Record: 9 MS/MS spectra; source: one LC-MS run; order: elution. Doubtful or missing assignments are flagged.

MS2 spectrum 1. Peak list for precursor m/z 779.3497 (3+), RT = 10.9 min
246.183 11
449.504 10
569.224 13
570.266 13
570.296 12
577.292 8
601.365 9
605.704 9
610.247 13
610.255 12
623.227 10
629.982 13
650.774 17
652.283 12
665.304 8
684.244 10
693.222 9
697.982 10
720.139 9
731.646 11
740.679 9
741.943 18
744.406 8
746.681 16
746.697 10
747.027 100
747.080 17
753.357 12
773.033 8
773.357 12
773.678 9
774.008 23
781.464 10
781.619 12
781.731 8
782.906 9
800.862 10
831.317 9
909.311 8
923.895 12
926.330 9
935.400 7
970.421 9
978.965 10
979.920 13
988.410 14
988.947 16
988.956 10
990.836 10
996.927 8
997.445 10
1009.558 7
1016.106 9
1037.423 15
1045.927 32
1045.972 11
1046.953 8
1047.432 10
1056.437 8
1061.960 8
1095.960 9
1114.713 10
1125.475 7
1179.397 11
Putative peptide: RGS[Phospho]QNSSEHRPPASSTSEDVK
Match confidence: 60%
Other possibilities: RGSQNS[Phospho]SEHRPPASSTSEDVK 10%; RGSQNSS[Phospho]EHRPPASSTSEDVK 5%
These differ only in where the modification sits.
Ions assigned (top candidate):
ion	m/z
y2	246.183
y5	577.292
b10++	610.255
b5	623.227
b6-NH3	693.222
p-H3PO4+++	746.681
p-H2O+++	773.357
p-NH3+++	773.678
p-NH3+++ 13C	774.008
b8-NH3	909.311
b17++	923.895
b8	926.330
b18-NH3++	979.920
b18++	988.410
b19-H3PO4++	996.927
b19-NH3++	1037.423
b19++	1045.927
y19++	1061.960

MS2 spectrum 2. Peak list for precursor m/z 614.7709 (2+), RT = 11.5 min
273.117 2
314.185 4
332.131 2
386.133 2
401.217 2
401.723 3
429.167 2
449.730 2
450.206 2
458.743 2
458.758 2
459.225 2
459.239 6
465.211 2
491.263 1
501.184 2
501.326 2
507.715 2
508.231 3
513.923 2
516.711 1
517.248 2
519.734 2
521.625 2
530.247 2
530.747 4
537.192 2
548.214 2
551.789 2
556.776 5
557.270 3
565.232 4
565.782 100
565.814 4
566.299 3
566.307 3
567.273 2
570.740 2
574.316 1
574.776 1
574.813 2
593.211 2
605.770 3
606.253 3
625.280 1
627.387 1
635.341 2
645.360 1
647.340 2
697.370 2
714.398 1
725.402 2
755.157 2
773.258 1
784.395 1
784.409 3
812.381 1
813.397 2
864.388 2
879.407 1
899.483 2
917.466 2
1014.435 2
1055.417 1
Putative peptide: VDDSSGS[Phospho]IGRR
Match confidence: 90%
Other possibilities: VDDSS[Phospho]GSIGRR 5%
These differ only in where the modification sits.
Elemental formula: C44H78N17O22P
Calculated monoisotopic mass: 1227.5245 Da
Matched intensity: 53%
Protein match: Glycine--tRNA ligase (GARS1, P41250)
Ions assigned (top candidate):
ion	m/z
y6-H3PO4++	314.185
y8-H3PO4++	401.217
y8++	450.206
y4	501.326
y9++	507.715
y10++	565.232
p-H3PO4++	565.782
p-H2O++	605.770
p-NH3++	606.253
y7-H3PO4	714.398
y7	812.381
y9	1014.435

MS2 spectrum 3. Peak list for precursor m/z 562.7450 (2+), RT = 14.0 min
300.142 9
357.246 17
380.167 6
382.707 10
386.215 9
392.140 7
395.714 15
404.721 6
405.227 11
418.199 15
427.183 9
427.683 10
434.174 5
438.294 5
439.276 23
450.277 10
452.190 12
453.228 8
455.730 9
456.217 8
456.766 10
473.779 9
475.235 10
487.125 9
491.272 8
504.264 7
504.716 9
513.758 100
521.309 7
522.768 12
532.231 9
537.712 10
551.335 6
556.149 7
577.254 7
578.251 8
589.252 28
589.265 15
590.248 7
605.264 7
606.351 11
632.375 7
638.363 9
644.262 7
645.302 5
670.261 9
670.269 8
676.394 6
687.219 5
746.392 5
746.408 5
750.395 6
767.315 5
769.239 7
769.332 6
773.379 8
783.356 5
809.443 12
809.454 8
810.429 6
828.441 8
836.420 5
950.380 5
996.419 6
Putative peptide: SMS[Phospho]TSGHPIK
Match confidence: 60%
Other possibilities: SMST[Phospho]SGHPIK 20%; S[Phospho]MSTSGHPIK 15%
These differ only in where the modification sits.
Protein match: Serine/threonine-protein kinase MARK1 (MARK1, Q9P0L2)
Ions assigned (top candidate):
ion	m/z
y3	357.246
y8-H3PO4++	404.721
internal-GHPI	405.227
b4	487.125
p-H3PO4++	513.758
y5	551.335
b5-H2O	556.149
y6	638.363
b7-H3PO4	670.261
b8-H3PO4	767.315

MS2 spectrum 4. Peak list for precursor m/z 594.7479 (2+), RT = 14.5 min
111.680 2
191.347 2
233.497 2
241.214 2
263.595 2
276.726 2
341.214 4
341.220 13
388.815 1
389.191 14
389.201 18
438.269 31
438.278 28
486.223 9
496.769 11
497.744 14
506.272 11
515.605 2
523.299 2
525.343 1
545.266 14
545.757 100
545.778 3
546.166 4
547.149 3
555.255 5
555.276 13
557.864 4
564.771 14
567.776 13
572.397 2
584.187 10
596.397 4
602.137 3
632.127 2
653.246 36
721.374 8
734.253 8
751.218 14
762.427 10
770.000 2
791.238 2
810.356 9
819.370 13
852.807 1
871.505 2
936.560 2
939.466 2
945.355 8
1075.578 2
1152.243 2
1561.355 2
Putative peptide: RYS[Phospho]PS[Phospho]PPPK
Match confidence: 85%
Elemental formula: C47H75N13O19P2
Calculated monoisotopic mass: 1187.4777 Da
Matched intensity: 43%
Protein match: Serine/arginine repetitive matrix protein 1 (SRRM1, Q8IYB3)
Ions assigned:
ion	m/z
y3	341.220
b3-H3PO4	389.191
y4	438.269
p-H3PO4++	545.757
b5-H3PO4	653.246
b5	751.218

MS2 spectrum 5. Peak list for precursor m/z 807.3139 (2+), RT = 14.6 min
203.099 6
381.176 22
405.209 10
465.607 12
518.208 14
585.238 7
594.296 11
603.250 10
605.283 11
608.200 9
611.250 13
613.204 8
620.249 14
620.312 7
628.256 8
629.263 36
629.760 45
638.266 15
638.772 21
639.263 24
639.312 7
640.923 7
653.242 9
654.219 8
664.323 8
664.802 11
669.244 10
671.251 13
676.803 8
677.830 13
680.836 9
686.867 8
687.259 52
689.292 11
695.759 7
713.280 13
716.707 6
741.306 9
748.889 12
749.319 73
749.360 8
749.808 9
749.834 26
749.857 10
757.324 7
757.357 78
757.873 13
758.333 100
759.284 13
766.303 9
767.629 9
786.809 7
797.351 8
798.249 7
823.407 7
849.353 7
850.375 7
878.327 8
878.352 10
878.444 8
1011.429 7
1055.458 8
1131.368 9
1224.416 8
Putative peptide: [Gln->pyro-Glu]-QISS[Phospho]EKEEDDNEK
Match confidence: 75%
Other possibilities: [Gln->pyro-Glu]-QIS[Phospho]SEKEEDDNEK 25%
These differ only in where the modification sits.
Protein match: Protein CDV3 homolog (CDV3, Q9UKY7)
Ions assigned (top candidate):
ion	m/z
b4-H3PO4	381.176
b5	608.200
y5	620.249
p-H3PO4++	758.333
y7	878.327
b9-H3PO4	1011.429
b10	1224.416

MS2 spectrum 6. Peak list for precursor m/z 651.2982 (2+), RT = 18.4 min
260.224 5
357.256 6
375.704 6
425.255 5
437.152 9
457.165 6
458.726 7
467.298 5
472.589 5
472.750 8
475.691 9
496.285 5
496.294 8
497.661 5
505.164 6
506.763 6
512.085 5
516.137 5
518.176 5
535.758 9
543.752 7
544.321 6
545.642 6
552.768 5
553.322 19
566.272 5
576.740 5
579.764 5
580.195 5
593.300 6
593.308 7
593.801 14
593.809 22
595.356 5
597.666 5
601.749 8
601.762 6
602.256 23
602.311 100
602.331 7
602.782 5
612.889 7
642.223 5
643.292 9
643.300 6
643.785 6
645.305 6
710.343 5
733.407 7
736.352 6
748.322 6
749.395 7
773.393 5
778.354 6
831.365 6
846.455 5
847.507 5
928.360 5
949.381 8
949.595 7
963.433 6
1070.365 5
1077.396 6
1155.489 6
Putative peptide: KINS[Phospho]APSS[Phospho]PIK
Match confidence: 65%
Other possibilities: KINSAPS[Phospho]S[Phospho]PIK 20%; KINS[Phospho]APS[Phospho]SPIK 15%
These differ only in where the modification sits.
Protein match: Transcription factor E2F8 (E2F8, A0AVK6)
Ions assigned (top candidate):
ion	m/z
y3	357.256
b4-H3PO4	425.255
b5-H3PO4	496.285
p-H3PO4++	602.311
b7	778.354
y8-H2O	928.360
b10	1155.489

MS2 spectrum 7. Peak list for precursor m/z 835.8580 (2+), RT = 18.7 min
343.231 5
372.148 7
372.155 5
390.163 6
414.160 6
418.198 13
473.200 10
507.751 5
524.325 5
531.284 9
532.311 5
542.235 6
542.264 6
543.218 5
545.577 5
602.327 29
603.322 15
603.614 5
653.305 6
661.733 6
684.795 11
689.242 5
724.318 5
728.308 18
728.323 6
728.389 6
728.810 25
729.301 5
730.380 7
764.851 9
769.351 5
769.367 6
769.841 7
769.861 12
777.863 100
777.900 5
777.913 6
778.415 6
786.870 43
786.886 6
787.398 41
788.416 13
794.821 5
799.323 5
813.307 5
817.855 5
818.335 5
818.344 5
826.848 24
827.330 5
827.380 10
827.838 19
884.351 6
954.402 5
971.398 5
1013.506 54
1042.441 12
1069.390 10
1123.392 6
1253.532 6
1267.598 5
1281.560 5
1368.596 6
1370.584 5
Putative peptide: SQSSTS[Phospho]PEGQALENR
Match confidence: 85%
Other possibilities: SQSST[Phospho]SPEGQALENR 10%
These differ only in where the modification sits.
Elemental formula: C62H104N21O31P
Calculated monoisotopic mass: 1669.6945 Da
Matched intensity: 48%
Protein match: SH3 domain-binding protein 5 (SH3BP5, O60239)
Ions assigned (top candidate):
ion	m/z
b4-H2O	372.155
b4	390.163
y3	418.198
b5-H2O	473.200
y4	531.284
y5	602.327
y12++	684.795
y13++	728.308
y13++ 13C	728.810
y6	730.380
p-H3PO4++	786.870
y7	787.398
p-H2O++	826.848
p-NH3++	827.330
b10-H3PO4	971.398
y9	1013.506
b11-H3PO4	1042.441
b10	1069.390
b11-NH3	1123.392
y11	1281.560
y12	1368.596

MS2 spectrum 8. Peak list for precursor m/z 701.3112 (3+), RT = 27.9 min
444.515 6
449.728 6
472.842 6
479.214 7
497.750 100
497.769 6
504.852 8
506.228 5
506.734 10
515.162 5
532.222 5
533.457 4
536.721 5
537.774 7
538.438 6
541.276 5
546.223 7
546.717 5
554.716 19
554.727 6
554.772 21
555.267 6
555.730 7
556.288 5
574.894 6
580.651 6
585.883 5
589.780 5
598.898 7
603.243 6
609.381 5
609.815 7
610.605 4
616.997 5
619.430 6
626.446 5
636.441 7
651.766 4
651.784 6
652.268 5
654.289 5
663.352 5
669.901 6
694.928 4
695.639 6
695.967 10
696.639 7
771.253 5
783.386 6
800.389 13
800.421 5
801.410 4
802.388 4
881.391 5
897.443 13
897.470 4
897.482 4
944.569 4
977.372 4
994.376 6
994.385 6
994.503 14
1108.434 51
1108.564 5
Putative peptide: SREDS[Phospho]PELNPPPGIEDNR
Match confidence: 65%
Other possibilities: S[Phospho]REDSPELNPPPGIEDNR 25%
These differ only in where the modification sits.
Protein match: Histone-lysine N-methyltransferase 2A (KMT2A, Q03164)
Ions assigned (top candidate):
ion	m/z
y9++	497.750
b9++	554.716
y10++	554.772
b10++	603.243
b11++	651.766
b11++ 13C	652.268
b6-H3PO4	654.289
p-NH3+++	695.639
p-NH3+++ 13C	695.967
y7	800.389
y8	897.443
b8-NH3	977.372
b8	994.385
y9	994.503
b9	1108.434

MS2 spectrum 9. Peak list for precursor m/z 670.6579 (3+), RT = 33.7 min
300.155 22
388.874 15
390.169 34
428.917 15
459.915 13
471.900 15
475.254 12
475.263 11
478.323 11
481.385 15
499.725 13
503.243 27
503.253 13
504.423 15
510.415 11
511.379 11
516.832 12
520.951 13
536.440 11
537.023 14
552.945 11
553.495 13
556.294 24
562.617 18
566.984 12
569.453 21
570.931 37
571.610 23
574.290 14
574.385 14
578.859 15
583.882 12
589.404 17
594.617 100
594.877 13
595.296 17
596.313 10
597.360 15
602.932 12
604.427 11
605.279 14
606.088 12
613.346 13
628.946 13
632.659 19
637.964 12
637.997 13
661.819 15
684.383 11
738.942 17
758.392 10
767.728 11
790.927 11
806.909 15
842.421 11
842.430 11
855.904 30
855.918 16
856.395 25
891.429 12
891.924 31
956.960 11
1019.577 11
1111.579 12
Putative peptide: VEAPEYIPISDDPKAS[Phospho]AK
Match confidence: 35%
Other possibilities: VEAPEYIPIS[Phospho]DDPKASAK 25%
These differ only in where the modification sits.
Ions assigned (top candidate):
ion	m/z
b3	300.155
y7-NH3++	390.169
y16+++	594.617
p-H3PO4+++	637.997
y14-H3PO4++	758.392
y15-H3PO4++	806.909
y16-H3PO4++	842.430
y15++	855.904
y16++	891.429

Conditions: The sample was sourced from Homo sapiens. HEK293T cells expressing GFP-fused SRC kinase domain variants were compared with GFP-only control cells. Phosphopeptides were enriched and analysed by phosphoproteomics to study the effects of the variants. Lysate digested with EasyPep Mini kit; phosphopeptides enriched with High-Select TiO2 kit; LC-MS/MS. Sample details: strain: HEK293T; material: cell lysate; extract: TiO2 phosphopeptide enrichment; genotype: GFP only (control). Peptides were produced with trypsin as the protease.